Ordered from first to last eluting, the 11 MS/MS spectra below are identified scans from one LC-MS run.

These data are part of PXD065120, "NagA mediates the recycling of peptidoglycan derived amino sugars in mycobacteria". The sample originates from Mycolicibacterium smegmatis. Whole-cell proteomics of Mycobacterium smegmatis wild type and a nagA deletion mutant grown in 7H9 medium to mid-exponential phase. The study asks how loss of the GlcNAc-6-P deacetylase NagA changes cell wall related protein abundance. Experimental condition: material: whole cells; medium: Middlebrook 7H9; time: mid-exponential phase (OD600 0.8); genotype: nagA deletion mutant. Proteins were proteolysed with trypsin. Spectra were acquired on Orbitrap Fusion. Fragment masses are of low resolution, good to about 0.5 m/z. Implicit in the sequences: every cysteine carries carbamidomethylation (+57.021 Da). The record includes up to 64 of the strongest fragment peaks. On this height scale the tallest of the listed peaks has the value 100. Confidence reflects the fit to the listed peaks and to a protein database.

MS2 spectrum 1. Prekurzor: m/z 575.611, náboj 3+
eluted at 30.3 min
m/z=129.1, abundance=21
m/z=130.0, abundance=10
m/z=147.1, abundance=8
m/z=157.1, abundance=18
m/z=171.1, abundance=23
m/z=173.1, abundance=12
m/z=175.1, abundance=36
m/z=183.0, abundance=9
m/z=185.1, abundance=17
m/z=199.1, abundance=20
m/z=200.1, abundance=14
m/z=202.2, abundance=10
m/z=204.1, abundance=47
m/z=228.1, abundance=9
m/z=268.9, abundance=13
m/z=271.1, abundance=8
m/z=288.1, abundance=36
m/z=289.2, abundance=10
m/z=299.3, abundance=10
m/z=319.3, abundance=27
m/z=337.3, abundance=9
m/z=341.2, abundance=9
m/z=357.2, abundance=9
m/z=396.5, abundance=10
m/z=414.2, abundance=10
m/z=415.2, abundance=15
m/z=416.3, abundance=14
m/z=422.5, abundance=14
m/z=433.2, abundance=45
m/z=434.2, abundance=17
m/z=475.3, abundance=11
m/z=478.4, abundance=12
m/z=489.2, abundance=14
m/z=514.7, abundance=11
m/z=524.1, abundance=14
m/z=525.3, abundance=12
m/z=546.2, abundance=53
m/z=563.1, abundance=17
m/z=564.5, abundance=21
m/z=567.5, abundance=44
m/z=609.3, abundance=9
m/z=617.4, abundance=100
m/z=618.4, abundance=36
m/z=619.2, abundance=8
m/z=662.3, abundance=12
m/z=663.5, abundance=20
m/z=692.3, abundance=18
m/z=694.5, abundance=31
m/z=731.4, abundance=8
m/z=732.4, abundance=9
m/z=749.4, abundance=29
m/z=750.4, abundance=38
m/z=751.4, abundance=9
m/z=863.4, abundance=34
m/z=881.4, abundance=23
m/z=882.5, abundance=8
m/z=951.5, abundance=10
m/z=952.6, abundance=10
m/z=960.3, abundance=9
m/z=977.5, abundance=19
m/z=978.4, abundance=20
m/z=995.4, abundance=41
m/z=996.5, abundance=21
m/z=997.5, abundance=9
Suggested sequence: ESGLHADGNNIAINDGK
Certainty: firm
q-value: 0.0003 | Source protein: Histidine triad (HIT) protein (MSMEI_4900, I7GEJ9) | Location: 73-89 | Neutral mass: 1723.811 Da
Ion assignments:
m/z 129.1: y1-H2O
m/z 147.1: y1
m/z 199.1: b2-H2O
m/z 204.1: y2
m/z 319.3: y3
m/z 415.2: y4-H2O
m/z 433.2: y4
m/z 434.2: y4 iso1
m/z 489.2: b10-H2O++
m/z 546.2: y5
m/z 617.4: y6
m/z 618.4: y6 iso1
m/z 692.3: b7-H2O
m/z 749.4: b8-H2O
m/z 881.4: b9
m/z 882.5: b9 iso1
m/z 995.4: b10
m/z 996.5: b10 iso1

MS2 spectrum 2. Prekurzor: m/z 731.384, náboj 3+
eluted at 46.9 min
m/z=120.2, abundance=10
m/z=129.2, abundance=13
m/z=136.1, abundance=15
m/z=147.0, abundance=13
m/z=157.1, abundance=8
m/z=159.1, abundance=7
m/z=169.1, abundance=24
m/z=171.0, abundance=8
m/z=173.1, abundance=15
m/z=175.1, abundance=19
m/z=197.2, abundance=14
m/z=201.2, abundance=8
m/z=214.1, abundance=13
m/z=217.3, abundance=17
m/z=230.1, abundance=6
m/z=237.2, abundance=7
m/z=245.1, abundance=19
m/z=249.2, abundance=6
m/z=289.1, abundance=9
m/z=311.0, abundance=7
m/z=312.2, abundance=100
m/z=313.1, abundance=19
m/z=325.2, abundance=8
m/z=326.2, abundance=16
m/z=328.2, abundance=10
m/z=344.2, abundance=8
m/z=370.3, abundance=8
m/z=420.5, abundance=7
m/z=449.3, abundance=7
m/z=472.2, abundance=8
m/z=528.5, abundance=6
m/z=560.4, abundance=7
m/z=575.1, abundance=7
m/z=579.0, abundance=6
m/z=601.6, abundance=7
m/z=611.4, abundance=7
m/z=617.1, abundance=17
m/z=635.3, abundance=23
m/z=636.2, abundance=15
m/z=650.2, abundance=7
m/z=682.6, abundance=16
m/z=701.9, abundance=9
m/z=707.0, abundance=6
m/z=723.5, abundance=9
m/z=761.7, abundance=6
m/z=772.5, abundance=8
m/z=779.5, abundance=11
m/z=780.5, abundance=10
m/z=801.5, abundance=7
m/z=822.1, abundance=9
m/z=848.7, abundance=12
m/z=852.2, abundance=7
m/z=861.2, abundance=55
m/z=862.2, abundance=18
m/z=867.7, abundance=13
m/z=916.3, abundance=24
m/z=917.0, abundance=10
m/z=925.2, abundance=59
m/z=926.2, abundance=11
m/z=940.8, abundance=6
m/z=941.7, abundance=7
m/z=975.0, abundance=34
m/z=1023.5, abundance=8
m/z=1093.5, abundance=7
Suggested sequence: FPVQYVIRPQTLDHADHR
Certainty: firm
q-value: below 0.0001 | Source protein: Multifunctional fusion protein (cysNC, A0R241) | Location: 225-242 | Neutral mass: 2191.130 Da
Ion assignments:
m/z 136.1: immonium Y
m/z 157.1: y1-H2O or y2++
m/z 175.1: y1
m/z 214.1: y3++
m/z 245.1: b2
m/z 312.2: y2
m/z 326.2: b3-H2O
m/z 344.2: b3
m/z 449.3: y11+++
m/z 472.2: b4
m/z 635.3: y5 or b5
m/z 682.6: y17+++
m/z 779.5: y13++ or b13++
m/z 861.2: y14++
m/z 925.2: y15++
m/z 975.0: y16++
m/z 1023.5: y17++

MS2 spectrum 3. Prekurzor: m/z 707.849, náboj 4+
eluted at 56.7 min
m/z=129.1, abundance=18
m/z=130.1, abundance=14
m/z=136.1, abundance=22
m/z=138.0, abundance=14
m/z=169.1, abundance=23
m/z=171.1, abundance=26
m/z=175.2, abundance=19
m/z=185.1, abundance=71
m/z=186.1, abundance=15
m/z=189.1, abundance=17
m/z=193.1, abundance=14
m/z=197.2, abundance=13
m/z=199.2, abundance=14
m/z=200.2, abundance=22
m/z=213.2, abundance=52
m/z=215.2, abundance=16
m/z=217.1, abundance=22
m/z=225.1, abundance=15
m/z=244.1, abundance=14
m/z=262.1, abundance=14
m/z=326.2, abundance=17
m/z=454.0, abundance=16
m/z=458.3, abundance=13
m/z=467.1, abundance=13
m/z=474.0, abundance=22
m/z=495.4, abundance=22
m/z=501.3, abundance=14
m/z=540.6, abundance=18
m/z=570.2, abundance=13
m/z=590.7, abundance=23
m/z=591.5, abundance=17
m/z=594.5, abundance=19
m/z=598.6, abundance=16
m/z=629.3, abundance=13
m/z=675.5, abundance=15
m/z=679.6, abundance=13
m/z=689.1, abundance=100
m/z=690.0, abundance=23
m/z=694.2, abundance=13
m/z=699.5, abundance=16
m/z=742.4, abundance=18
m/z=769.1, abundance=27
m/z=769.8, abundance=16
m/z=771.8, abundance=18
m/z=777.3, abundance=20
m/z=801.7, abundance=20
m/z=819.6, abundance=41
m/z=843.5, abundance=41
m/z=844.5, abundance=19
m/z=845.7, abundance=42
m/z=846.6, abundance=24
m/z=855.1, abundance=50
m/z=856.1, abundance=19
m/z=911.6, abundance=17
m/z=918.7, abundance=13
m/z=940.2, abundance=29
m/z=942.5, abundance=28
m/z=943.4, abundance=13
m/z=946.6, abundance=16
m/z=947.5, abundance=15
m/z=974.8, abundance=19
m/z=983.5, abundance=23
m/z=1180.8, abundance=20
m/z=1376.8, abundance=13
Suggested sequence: VLLECTM(ox)SGLATCPVTHVTELHTSR
Certainty: firm
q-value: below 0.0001 | Source protein: NAD(P)H nitroreductase acg (MSMEI_5108, I7G751) | Location: 258-282 | Neutral mass: 2827.367 Da
Ion assignments:
m/z 175.2: y1
m/z 185.1: a2
m/z 213.2: b2
m/z 244.1: y2-H2O
m/z 262.1: y2
m/z 326.2: b3
m/z 540.6: y9++
m/z 689.1: y12++
m/z 742.4: y6
m/z 769.1: y13++
m/z 819.6: y14++
m/z 843.5: y7
m/z 844.5: y7 iso1
m/z 855.1: y15++
m/z 911.6: y16++
m/z 940.2: y17++
m/z 942.5: y8
m/z 943.4: y8 iso1
m/z 983.5: y18++
m/z 1180.8: y10
m/z 1376.8: y12

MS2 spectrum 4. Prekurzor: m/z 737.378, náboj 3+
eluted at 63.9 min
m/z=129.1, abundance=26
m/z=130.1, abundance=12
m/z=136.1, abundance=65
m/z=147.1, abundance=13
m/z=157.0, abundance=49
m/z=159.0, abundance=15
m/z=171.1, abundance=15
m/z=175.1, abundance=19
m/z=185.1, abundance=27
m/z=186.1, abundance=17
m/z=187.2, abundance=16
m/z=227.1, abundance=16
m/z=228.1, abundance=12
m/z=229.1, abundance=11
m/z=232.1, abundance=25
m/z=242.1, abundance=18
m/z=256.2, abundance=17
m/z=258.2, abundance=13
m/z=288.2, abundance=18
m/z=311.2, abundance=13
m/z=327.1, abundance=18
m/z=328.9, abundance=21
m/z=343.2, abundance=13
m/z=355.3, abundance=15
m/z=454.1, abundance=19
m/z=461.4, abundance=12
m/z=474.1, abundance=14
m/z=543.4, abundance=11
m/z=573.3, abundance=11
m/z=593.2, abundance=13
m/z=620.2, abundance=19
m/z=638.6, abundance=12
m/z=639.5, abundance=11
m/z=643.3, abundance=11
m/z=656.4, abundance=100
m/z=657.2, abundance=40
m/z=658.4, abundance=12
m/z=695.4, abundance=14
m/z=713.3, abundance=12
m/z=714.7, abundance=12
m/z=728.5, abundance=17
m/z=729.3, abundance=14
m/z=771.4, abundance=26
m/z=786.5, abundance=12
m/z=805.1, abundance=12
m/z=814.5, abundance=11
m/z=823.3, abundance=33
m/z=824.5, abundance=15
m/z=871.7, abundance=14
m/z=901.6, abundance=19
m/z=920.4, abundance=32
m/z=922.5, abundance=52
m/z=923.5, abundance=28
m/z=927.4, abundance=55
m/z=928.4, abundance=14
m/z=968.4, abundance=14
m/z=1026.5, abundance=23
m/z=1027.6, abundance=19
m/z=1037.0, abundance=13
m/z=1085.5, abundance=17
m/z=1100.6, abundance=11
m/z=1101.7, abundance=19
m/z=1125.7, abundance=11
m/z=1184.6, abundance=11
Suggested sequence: IHDASLGEVYVVGVDPQAQGR
Certainty: good
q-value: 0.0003 | Source protein: Mycothiol acetyltransferase (mshD, A4ZHT6) | Location: 218-238 | Neutral mass: 2209.112 Da
Ion assignments:
m/z 136.1: immonium Y
m/z 157.0: y1-H2O
m/z 175.1: y1
m/z 232.1: y2
m/z 328.9: y6++
m/z 543.4: b10++
m/z 656.4: y6
m/z 657.2: y6 iso1
m/z 771.4: y7
m/z 823.3: b8
m/z 824.5: b8 iso1
m/z 922.5: b9
m/z 923.5: b9 iso1
m/z 927.4: y9
m/z 928.4: y9 iso1
m/z 1026.5: y10
m/z 1027.6: y10 iso1
m/z 1085.5: b10
m/z 1125.7: y11
m/z 1184.6: b11

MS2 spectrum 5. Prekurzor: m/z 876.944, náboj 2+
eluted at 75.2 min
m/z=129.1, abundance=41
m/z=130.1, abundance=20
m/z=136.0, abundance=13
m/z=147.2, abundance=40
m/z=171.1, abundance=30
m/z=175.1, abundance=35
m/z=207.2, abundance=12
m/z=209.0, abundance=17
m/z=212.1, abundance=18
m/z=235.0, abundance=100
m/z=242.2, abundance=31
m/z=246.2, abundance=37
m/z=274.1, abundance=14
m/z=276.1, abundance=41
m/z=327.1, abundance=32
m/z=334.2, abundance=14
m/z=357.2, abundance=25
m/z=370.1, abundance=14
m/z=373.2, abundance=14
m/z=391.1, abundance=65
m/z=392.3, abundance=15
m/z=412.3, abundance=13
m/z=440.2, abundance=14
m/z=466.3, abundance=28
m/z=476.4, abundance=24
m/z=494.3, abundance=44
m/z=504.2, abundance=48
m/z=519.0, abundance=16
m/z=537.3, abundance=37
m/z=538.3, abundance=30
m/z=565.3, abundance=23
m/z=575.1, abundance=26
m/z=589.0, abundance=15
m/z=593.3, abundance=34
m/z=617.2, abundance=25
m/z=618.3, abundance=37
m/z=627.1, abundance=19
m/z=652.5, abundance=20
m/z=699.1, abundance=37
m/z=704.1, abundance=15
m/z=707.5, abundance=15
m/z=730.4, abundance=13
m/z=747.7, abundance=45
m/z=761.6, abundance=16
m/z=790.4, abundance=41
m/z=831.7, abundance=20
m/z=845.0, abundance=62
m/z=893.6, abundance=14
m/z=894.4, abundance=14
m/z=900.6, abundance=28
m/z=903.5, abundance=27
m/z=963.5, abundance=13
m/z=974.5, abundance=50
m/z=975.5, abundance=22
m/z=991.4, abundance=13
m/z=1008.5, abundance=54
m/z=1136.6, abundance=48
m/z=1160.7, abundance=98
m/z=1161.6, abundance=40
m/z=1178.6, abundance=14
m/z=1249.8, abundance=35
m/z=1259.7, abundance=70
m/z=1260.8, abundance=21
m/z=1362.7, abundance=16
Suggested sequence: M(ox)QDILKDIQDGSFVK
Certainty: firm
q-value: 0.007 | Source protein: Ketol-acid reductoisomerase (NADP(+)) (ilvC, A0QUX8) | Location: 276-290 | Neutral mass: 1751.873 Da
Ion assignments:
m/z 129.1: y1-H2O
m/z 147.2: y1
m/z 246.2: y2
m/z 276.1: b2
m/z 391.1: b3
m/z 392.3: b3 iso1
m/z 504.2: b4
m/z 537.3: y5
m/z 617.2: b5
m/z 652.5: y6
m/z 730.4: y13-H2O++
m/z 893.6: y8
m/z 1008.5: y9
m/z 1136.6: y10
m/z 1249.8: y11
m/z 1362.7: y12

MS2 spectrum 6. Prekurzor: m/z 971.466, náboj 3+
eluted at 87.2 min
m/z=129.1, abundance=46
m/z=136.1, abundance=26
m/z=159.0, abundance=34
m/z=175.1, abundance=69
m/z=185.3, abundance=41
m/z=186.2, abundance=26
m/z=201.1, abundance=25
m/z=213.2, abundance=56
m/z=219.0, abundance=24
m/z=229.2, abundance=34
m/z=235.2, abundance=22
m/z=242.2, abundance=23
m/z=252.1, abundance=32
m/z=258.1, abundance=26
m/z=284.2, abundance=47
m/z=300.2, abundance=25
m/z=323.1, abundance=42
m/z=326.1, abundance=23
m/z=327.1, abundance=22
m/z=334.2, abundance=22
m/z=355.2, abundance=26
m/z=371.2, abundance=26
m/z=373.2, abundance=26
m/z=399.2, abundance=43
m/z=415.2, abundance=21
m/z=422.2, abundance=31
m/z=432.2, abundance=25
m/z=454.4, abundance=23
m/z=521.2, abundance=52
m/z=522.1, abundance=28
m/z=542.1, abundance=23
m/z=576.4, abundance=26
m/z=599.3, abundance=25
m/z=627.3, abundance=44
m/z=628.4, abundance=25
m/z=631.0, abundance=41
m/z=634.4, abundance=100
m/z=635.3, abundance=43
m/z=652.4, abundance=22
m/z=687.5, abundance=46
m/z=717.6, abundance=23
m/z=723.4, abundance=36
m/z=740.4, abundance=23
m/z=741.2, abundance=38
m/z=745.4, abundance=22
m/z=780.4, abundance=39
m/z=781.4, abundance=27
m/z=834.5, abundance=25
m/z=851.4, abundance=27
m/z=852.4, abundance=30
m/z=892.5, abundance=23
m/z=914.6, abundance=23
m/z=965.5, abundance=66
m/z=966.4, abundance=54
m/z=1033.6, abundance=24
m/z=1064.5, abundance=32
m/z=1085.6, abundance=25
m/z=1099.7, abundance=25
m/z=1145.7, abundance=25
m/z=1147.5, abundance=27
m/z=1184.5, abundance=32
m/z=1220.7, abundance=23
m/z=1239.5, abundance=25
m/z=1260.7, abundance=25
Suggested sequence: NHAVVLPDADLDLAADAM(ox)VNAGFGSAGER
Certainty: firm
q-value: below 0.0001 | Source protein: methylmalonate-semialdehyde dehydrogenase (CoA acylating) (MSMEI_2387, I7FBH2) | Location: 253-281 | Neutral mass: 2911.376 Da
Ion assignments:
m/z 175.1: y1
m/z 235.2: b2-NH3
m/z 252.1: b2
m/z 323.1: b3
m/z 415.2: y4-NH3
m/z 422.2: b4
m/z 432.2: y4
m/z 521.2: b5
m/z 576.4: y6
m/z 631.0: b12++
m/z 634.4: b6
m/z 635.3: b6 iso1
m/z 687.5: b13++
m/z 723.4: y7
m/z 780.4: y8
m/z 851.4: y9 or b17++
m/z 965.5: y10
m/z 1064.5: y11
m/z 1145.7: b11
m/z 1260.7: b12

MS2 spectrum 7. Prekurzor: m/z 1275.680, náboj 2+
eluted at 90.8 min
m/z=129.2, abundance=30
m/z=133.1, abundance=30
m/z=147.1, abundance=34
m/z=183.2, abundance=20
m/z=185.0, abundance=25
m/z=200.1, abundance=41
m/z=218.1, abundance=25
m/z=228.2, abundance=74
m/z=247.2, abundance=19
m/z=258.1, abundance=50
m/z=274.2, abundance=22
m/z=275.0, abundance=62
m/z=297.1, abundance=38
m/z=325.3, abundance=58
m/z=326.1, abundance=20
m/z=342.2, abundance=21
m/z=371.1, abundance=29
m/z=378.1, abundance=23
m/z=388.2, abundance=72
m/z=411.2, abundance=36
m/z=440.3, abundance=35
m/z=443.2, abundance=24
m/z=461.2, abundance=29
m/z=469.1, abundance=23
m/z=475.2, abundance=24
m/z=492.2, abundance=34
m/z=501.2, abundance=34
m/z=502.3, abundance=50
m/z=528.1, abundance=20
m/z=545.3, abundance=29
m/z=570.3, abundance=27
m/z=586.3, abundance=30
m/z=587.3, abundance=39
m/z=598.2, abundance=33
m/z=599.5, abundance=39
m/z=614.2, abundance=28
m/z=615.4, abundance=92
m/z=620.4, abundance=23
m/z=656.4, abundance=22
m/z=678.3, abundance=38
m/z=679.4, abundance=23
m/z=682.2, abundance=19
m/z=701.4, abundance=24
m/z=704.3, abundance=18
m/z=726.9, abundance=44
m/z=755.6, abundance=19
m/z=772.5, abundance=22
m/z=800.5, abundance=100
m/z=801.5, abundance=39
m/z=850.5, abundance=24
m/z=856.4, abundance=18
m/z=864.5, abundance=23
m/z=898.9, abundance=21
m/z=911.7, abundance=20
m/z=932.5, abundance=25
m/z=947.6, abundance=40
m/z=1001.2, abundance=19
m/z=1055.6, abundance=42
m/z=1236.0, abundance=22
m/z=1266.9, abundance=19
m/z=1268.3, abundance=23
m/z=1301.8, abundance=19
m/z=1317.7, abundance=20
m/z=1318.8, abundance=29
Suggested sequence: DASGTLRPAADALAAAGLQPVQLSEK
Certainty: good
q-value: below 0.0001 | Source protein: Histidine ammonia-lyase (hutH, A0QRN7) | Location: 167-192 | Neutral mass: 2549.345 Da
Ion assignments:
m/z 129.2: y1-H2O
m/z 147.1: y1
m/z 274.2: b3
m/z 545.3: b6
m/z 620.4: b13++
m/z 701.4: b7
m/z 726.9: b16++
m/z 755.6: b17++
m/z 800.5: y7
m/z 801.5: y7 iso1
m/z 1055.6: b11
m/z 1266.9: precursor-H2O++

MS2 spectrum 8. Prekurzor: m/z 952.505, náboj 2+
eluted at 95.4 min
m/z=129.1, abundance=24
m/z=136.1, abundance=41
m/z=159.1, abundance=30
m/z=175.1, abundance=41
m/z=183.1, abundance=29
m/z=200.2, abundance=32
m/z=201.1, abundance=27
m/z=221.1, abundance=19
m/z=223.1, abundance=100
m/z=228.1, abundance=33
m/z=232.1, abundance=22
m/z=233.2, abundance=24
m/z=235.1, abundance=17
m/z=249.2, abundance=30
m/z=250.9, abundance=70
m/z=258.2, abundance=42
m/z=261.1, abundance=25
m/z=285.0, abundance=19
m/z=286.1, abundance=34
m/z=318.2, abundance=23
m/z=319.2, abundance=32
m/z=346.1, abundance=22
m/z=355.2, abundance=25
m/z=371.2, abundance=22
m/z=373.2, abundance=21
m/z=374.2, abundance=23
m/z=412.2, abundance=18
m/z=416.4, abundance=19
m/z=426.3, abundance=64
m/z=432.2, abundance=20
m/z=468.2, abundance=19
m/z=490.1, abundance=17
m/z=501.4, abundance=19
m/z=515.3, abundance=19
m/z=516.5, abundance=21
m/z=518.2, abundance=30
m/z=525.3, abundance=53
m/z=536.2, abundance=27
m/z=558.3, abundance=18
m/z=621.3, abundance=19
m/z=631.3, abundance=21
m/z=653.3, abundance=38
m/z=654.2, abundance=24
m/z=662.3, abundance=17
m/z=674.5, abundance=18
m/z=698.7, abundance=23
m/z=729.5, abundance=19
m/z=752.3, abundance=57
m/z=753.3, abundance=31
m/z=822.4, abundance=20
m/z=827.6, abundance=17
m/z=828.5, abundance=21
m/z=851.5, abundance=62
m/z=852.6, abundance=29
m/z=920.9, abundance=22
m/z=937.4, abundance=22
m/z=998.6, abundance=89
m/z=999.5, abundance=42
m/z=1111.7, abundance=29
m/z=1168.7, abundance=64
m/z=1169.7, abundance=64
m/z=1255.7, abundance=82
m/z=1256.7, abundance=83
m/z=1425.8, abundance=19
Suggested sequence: SYIDGLSGLFVVQVGHGR
Certainty: firm
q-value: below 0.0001 | Neutral mass: 1902.995 Da
Ion assignments:
m/z 136.1: immonium Y
m/z 175.1: y1
m/z 223.1: a2
m/z 232.1: y2
m/z 233.2: b2-H2O
m/z 426.3: y4
m/z 518.2: b5-H2O
m/z 525.3: y5
m/z 536.2: b5
m/z 621.3: a6
m/z 631.3: b6-H2O
m/z 653.3: y6
m/z 752.3: y7
m/z 753.3: y7 iso1
m/z 827.6: y16++
m/z 851.5: y8
m/z 852.6: y8 iso1
m/z 998.6: y9
m/z 999.5: y9 iso1
m/z 1111.7: y10
m/z 1168.7: y11
m/z 1255.7: y12
m/z 1425.8: y14

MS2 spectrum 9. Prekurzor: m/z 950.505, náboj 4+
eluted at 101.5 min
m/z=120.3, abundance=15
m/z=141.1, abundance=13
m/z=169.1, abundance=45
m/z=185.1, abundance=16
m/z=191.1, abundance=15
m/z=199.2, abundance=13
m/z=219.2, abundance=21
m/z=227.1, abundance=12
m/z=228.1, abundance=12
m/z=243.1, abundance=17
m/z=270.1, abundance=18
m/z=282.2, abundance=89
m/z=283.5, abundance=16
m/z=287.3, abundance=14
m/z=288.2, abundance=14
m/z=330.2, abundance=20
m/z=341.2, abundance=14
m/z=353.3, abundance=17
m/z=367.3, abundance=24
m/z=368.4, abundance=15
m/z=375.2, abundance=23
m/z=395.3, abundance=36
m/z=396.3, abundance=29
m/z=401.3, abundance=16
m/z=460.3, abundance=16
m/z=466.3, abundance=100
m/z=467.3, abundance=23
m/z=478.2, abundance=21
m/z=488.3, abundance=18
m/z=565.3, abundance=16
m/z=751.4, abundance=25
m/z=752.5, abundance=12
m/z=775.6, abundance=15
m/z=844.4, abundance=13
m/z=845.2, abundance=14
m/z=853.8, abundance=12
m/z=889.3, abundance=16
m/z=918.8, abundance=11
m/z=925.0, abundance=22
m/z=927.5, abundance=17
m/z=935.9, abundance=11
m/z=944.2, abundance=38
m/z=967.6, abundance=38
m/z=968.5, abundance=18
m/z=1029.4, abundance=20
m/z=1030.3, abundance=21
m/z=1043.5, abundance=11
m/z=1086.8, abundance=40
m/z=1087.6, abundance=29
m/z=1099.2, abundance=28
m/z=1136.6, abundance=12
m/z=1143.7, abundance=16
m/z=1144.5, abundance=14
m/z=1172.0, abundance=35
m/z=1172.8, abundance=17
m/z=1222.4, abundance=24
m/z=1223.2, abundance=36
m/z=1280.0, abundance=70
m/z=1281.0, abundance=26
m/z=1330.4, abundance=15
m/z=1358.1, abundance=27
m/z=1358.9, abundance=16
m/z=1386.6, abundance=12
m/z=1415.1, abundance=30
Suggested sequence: FASSLPALLAGGGVDTGIDSVALHHYLTFHSVVPPPR
Certainty: firm
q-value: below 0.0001 | Source protein: asparagine synthase (glutamine-hydrolyzing) (MSMEI_2532, I7FBU9) | Location: 158-194 | Neutral mass: 3797.991 Da
Ion assignments:
m/z 120.3: immonium F
m/z 191.1: a2
m/z 219.2: b2
m/z 288.2: b3-H2O
m/z 375.2: b4-H2O
m/z 466.3: y4
m/z 467.3: y4 iso1
m/z 488.3: b5-H2O
m/z 565.3: y5
m/z 751.4: y7
m/z 752.5: y7 iso1
m/z 775.6: y13++ or y21-H2O+++
m/z 853.8: y23+++
m/z 967.6: y28+++
m/z 1029.4: y18++
m/z 1086.8: y19++
m/z 1136.6: y10
m/z 1172.0: y21++
m/z 1222.4: y22++
m/z 1280.0: y23++
m/z 1358.1: y25++
m/z 1386.6: y26++
m/z 1415.1: y27++

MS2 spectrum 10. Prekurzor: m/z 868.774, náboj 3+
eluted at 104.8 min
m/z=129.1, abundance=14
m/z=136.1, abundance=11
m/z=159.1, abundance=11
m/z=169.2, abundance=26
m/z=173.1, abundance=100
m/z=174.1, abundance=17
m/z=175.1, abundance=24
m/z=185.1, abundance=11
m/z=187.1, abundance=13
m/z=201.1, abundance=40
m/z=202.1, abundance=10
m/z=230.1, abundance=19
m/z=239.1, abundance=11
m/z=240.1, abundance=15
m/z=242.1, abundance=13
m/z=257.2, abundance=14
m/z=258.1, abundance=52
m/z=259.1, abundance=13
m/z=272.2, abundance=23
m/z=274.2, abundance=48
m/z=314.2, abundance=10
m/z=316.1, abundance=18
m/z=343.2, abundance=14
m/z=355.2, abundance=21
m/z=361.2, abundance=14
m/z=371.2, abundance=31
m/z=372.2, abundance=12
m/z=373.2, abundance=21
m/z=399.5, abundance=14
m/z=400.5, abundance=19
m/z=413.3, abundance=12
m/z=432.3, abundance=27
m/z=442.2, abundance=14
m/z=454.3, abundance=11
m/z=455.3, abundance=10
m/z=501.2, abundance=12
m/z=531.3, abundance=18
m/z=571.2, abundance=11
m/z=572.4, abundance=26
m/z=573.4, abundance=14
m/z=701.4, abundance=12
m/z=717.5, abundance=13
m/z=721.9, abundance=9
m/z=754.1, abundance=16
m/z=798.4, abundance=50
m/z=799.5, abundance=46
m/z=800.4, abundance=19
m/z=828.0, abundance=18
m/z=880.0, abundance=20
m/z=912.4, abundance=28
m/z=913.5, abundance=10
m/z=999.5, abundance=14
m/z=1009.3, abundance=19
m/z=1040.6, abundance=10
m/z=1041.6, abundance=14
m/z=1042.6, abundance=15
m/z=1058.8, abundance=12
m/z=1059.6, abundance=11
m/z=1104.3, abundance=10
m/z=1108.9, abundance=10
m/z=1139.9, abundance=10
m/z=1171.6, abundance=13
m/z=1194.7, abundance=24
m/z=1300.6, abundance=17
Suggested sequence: AWLAEVLPAFPAYAHM(ox)LGNFDVR
Certainty: good
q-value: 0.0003 | Neutral mass: 2603.300 Da
Ion assignments:
m/z 136.1: immonium Y
m/z 159.1: immonium W
m/z 175.1: y1
m/z 230.1: a2
m/z 240.1: b2-H2O
m/z 257.2: y2-NH3
m/z 258.1: b2
m/z 274.2: y2
m/z 343.2: a3
m/z 371.2: b3
m/z 442.2: b4
m/z 571.2: b5
m/z 754.1: y13++

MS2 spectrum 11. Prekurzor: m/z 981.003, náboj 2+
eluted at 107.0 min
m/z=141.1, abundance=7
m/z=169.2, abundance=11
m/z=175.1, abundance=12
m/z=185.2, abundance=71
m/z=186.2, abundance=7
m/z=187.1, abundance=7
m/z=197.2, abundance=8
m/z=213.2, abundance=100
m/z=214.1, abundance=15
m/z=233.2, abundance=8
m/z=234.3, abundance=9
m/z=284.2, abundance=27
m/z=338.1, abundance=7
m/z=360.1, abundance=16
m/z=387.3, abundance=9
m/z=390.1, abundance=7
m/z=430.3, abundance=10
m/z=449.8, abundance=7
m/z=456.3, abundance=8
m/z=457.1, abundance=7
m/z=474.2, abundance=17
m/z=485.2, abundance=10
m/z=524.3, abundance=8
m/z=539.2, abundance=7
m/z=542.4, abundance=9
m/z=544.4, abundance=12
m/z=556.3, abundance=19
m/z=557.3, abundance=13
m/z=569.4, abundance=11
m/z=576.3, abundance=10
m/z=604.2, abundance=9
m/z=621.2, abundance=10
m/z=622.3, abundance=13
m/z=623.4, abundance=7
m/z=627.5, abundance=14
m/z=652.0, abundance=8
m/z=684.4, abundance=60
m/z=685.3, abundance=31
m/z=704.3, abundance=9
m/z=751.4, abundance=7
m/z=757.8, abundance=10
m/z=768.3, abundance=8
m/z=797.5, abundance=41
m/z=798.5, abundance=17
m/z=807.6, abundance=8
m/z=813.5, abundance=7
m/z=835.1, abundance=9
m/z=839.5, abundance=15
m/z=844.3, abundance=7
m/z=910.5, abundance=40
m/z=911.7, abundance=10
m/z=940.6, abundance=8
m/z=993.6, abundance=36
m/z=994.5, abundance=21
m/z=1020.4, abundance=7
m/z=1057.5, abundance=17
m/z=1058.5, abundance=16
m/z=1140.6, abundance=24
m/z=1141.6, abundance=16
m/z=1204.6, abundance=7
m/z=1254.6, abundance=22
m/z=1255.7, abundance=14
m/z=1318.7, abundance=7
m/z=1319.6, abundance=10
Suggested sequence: VIAPDFNFM(ox)LIGAAFYR
Certainty: firm
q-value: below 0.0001 | Source protein: SnoaL-like domain-containing protein (MSMEG_0636, A0QQ58) | Location: 103-119 | Neutral mass: 1959.991 Da
Ion assignments:
m/z 175.1: y1
m/z 185.2: a2
m/z 213.2: b2
m/z 284.2: b3
m/z 338.1: y2
m/z 485.2: y3
m/z 539.2: y4-NH3
m/z 556.3: y4
m/z 627.5: y5
m/z 684.4: y6
m/z 685.3: y6 iso1
m/z 797.5: y7
m/z 798.5: y7 iso1
m/z 839.5: y14++
m/z 910.5: y8
m/z 911.7: y8 iso1
m/z 1057.5: y9
m/z 1204.6: y10
m/z 1318.7: y11